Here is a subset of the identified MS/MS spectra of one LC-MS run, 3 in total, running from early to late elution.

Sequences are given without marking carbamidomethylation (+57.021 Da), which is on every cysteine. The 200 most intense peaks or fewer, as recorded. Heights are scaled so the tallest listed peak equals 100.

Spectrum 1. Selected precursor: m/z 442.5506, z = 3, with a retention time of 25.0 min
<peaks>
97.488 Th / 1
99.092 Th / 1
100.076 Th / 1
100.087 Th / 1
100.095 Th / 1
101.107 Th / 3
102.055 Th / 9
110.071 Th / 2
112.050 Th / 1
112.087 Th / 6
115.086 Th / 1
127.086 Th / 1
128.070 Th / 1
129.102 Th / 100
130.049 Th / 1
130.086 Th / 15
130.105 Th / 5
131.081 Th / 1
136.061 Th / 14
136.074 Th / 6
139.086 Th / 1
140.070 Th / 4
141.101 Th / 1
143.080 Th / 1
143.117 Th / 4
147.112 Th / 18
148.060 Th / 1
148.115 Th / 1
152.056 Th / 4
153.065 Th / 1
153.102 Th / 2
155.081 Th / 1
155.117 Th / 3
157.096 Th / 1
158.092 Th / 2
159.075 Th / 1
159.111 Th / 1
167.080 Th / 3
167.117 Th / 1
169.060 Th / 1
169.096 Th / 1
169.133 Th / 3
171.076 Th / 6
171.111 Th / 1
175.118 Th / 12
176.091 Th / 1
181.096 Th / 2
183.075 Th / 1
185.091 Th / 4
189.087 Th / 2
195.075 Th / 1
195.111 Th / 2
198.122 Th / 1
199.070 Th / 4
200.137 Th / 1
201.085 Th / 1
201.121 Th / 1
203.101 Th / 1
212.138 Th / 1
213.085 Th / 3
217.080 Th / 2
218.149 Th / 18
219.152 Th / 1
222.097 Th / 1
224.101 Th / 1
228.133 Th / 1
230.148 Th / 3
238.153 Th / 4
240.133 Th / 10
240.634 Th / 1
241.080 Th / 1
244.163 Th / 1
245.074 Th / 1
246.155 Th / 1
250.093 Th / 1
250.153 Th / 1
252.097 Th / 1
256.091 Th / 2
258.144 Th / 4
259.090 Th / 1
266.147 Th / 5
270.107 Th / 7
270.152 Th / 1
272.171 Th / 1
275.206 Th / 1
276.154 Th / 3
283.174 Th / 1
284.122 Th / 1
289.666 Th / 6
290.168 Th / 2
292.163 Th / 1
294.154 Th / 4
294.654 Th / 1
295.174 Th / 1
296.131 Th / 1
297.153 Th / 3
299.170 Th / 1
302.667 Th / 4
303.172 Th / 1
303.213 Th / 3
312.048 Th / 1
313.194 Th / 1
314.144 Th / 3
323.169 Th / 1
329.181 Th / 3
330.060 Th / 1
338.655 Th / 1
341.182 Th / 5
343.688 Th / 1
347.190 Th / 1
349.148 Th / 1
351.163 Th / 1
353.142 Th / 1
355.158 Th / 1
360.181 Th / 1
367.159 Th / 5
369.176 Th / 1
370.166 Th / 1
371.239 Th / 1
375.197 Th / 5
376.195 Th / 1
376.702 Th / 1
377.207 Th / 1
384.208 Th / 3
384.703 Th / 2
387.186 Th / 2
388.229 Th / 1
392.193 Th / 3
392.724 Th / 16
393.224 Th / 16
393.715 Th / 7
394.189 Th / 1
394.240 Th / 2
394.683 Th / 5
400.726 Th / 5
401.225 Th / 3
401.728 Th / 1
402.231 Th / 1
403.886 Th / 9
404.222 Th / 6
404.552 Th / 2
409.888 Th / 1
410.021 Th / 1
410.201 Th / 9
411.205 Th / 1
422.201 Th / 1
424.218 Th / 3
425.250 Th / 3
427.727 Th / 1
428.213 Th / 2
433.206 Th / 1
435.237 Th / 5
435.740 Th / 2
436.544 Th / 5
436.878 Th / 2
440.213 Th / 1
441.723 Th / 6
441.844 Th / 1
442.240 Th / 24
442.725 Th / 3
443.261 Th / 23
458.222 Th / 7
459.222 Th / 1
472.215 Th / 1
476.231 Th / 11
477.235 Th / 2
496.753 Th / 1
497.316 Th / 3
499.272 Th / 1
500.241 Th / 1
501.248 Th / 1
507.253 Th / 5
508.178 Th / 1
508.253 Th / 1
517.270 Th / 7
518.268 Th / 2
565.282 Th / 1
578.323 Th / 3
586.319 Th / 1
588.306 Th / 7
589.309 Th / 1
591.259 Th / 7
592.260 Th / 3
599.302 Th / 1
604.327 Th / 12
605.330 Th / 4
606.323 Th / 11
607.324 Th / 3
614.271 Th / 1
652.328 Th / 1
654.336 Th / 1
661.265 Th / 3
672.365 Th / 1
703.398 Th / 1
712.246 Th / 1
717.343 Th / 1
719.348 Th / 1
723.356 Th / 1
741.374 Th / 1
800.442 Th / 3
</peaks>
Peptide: ETKS[+79.9663]PVKEEAK [90%]; or ET[+79.9663]KSPVKEEAK [5%]
Error: +1.8 ppm
Intensity explained: 38%
Protein: Neurofilament heavy polypeptide (Nefh, P16884)
Peaks accounted for (best match): y1 (147.112), y2 (218.149), y3 (347.190), y4 (476.231), y5 (604.327), y5++ (302.667), y6 (703.398), y7 (800.442), y7++ (400.726), y1-H2O (129.102), y1-NH3 (130.086), y2-H2O (200.137), y2-NH3 (201.121), y3-H2O (329.181), y4-H2O (458.222), y5-H2O (586.319), y5-NH3++ (294.154), y6-NH3++ (343.688), y8-H3PO4++ (435.237), b2-H2O (213.085), b3-H2O (341.182), b4-H3PO4 (428.213), b4-H2O (508.178), b6-NH3++ (353.142), a1 (102.055), a2 (203.101), precursor-H3PO4+++ (409.888), precursor-H2O+++ (436.544), int. KEE-H2O (369.176), int. KEE (387.186), imm(K) (101.107), y1-H2O isotope (130.105), y1 isotope (148.115), y2 isotope (219.152), y5-NH3++ isotope (294.654), y7++ isotope (401.225), y7++ 2nd isotope (401.728), y8-H3PO4++ isotope (435.740), precursor-H2O+++ isotope (436.878), y4-H2O isotope (459.222), y4 isotope (477.235), y5 isotope (605.330)

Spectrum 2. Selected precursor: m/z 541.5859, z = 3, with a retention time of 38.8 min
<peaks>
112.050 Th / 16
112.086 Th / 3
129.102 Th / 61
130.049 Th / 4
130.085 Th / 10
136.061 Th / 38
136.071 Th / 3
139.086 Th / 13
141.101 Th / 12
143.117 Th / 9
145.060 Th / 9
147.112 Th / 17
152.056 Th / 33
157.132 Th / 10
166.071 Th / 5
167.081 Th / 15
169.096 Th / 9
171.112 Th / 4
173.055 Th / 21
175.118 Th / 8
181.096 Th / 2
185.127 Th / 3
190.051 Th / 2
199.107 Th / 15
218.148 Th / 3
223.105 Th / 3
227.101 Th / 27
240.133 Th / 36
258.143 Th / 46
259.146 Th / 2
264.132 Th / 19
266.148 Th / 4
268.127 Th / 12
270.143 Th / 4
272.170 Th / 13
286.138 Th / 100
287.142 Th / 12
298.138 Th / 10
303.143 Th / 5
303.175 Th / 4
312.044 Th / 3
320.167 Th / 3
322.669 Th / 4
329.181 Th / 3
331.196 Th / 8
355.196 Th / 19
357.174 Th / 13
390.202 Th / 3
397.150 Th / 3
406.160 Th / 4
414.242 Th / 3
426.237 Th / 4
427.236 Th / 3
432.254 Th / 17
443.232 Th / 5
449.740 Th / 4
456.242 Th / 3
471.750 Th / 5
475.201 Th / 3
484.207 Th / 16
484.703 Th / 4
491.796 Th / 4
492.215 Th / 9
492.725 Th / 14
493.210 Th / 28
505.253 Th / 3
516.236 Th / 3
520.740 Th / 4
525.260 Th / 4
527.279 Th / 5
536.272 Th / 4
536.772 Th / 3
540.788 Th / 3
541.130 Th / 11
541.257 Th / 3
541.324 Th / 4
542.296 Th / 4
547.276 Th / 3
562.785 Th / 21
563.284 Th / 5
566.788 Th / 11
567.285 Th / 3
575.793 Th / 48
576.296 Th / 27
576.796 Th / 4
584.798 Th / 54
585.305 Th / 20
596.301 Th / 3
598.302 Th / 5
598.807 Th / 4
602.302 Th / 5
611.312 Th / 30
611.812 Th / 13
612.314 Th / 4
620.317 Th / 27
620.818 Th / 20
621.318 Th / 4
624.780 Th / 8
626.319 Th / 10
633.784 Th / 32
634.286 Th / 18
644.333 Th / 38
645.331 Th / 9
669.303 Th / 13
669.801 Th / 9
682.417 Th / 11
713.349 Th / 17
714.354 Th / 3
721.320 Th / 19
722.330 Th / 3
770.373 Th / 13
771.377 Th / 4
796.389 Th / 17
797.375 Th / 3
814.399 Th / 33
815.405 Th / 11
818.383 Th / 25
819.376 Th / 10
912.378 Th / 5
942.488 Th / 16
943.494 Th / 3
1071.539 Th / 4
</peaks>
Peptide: DGLAPEKTS[+79.9663]PDREK [98%]
Error: +0.6 ppm
Intensity explained: 55%
Protein: RCG21720, isoform CRA_b (rCG_21720, A6J132)
Peaks accounted for: y1 (147.112), y3 (432.254), y4 (547.276), y5 (644.333), y5++ (322.669), y7 (912.378), y8++ (520.740), y10++ (633.784), y11++ (669.303), b2 (173.055), b3 (286.138), b4 (357.174), y1-H2O (129.102), y1-NH3 (130.085), y3-H2O (414.242), y5-H2O (626.319), y6-H3PO4 (713.349), y7-H3PO4 (814.399), y8-H3PO4 (942.488), y8-H3PO4++ (471.750), y9-H3PO4 (1071.539), y9-H3PO4++ (536.272), y10-H3PO4++ (584.798), y10-H2O++ (624.780), y11-H3PO4++ (620.317), b3-H2O (268.127), a2 (145.060), a3 (258.143), a4 (329.181), int. AP-CO (141.101), int. GL-CO (143.117), int. LA-CO (157.132), int. AP (169.096), int. GL (171.112), int. LA (185.127), int. PE-CO (199.107), int. PE (227.101), int. APE (298.138), int. PEK (355.196), int. PEKT (456.242), imm(R-NH3) (112.086), a3 isotope (259.146), b3 isotope (287.142), y9-H3PO4++ isotope (536.772), y10-H3PO4++ isotope (585.305), y11-H3PO4++ isotope (620.818), y11-H3PO4++ 2nd isotope (621.318), y10++ isotope (634.286), y5 isotope (645.331), y11++ isotope (669.801), y6-H3PO4 isotope (714.354), y7-H3PO4 isotope (815.405), y8-H3PO4 isotope (943.494)

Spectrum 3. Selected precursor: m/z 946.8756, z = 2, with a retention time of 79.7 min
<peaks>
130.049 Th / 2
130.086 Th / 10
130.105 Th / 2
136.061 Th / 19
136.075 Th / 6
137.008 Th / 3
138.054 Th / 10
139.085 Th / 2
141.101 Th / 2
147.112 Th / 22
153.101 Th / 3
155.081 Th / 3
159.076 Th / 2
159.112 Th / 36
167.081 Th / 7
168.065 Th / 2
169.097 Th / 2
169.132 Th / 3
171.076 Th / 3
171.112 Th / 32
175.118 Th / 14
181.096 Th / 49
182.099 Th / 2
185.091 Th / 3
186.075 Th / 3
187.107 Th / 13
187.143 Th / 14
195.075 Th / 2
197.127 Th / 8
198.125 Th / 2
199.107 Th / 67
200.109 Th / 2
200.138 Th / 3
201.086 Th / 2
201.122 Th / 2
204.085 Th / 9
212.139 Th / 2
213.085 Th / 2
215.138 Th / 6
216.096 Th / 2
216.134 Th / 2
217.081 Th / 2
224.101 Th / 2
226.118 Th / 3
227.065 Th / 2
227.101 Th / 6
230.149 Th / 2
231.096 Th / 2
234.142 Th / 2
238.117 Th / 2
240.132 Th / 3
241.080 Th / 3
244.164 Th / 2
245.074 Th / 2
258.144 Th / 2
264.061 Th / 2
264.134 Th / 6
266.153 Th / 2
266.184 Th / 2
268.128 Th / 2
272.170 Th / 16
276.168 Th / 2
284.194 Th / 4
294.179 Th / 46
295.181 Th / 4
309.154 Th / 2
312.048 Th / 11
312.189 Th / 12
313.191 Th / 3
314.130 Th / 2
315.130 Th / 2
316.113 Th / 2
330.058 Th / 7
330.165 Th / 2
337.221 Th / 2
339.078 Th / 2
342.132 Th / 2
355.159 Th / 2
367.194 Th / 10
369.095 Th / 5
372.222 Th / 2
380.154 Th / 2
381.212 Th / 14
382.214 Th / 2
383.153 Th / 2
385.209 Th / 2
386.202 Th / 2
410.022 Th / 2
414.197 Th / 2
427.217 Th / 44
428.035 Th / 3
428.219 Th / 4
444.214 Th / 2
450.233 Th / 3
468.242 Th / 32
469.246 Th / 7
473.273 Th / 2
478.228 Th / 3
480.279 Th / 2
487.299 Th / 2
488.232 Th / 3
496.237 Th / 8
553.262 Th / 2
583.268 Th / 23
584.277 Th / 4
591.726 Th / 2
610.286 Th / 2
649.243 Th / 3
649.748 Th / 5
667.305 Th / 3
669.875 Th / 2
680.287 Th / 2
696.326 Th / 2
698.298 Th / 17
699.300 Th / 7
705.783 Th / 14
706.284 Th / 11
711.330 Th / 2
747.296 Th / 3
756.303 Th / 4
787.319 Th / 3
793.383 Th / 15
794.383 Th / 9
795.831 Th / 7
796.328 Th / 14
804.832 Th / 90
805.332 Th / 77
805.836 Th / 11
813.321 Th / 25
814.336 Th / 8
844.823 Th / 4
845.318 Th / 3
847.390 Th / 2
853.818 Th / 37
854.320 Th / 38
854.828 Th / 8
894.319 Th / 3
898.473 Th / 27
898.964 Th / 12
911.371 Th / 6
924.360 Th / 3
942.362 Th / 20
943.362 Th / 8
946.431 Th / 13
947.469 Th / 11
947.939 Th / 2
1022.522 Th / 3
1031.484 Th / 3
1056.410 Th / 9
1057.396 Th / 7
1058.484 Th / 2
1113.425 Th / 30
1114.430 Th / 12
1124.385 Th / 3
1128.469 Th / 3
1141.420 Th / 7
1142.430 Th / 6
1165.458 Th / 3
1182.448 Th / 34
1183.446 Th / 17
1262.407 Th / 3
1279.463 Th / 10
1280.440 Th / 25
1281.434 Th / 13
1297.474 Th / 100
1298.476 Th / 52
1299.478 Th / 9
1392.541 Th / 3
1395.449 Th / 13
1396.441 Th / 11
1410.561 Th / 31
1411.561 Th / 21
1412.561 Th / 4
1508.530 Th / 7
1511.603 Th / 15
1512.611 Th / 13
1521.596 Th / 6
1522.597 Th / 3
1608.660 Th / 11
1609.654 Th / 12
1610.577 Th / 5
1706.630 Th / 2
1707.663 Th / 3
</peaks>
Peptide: SVPTIDS[+79.9663]GNEDDDSSFK [99%]
Error: +0.3 ppm
Intensity explained: 71%
Peaks accounted for: y1 (147.112), y2 (294.179), y3 (381.212), y4 (468.242), y5 (583.268), y6 (698.298), y7 (813.321), y8 (942.362), y9 (1056.410), y10 (1113.425), y12 (1395.449), y13 (1508.530), y15 (1706.630), y15++ (853.818), b2 (187.107), b4 (385.209), y1-NH3 (130.086), y2-H2O (276.168), y4-H2O (450.233), y6-H2O (680.287), y8-H2O (924.360), y11-H3PO4 (1182.448), y11-H2O (1262.407), y11-H3PO4++ (591.726), y12-H3PO4 (1297.474), y12-H3PO4++ (649.243), y13-H3PO4 (1410.561), y13-H3PO4++ (705.783), y14-H3PO4 (1511.603), y14-H3PO4++ (756.303), y15-H3PO4 (1608.660), y15-H3PO4++ (804.832), b2-H2O (169.097), b4-H2O (367.194), b5-H2O (480.279), a2 (159.112), int. VP-CO (169.132), int. PT-CO (171.112), int. PT-H2O (181.096), int. TI-CO (187.143), int. VP (197.127), int. PT (199.107), int. TI (215.138), int. ED-CO (217.081), int. ED-H2O (227.065), int. ED (245.074), int. PTI (312.189), int. TID (330.165), int. PTID (427.217), int. PT-H2O isotope (182.099), int. PT isotope (200.109), y2 isotope (295.181), int. PTI isotope (313.191), y3 isotope (382.214), int. PTID isotope (428.219), y4 isotope (469.246), y5 isotope (584.277), y6 isotope (699.300), y13-H3PO4++ isotope (706.284), y15-H3PO4++ isotope (805.332), y15-H3PO4++ 2nd isotope (805.836), y15++ isotope (854.320), y15++ 2nd isotope (854.828), y8 isotope (943.362), y10 isotope (1114.430), y11-H3PO4 isotope (1183.446), y12-H3PO4 isotope (1298.476), y12-H3PO4 2nd isotope (1299.478), y12 isotope (1396.441), y13-H3PO4 isotope (1411.561), y13-H3PO4 2nd isotope (1412.561), y14-H3PO4 isotope (1512.611), y15-H3PO4 isotope (1609.654)

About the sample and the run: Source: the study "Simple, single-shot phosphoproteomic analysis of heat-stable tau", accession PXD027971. Species listed for the study: Macaca mulatta and Rattus norvegicus. Proteolytic enzyme: trypsin. Spectrometer: Q Exactive.